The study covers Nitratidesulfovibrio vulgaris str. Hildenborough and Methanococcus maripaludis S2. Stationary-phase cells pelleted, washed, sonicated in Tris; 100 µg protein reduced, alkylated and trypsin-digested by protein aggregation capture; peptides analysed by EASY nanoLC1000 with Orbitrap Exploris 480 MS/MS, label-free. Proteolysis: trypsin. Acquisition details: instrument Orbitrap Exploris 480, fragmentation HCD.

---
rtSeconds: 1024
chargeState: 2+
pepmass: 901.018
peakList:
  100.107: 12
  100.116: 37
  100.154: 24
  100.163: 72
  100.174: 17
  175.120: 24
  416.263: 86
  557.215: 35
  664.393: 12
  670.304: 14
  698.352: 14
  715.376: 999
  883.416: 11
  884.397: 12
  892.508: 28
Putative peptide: IAAQAGEVALGRPHALAR (prob. 60%); or another sequence or form (prob. 40%)
Annotated peaks:
- 175.120: y1
- 664.393: y6
- 892.508: prec-17(2+)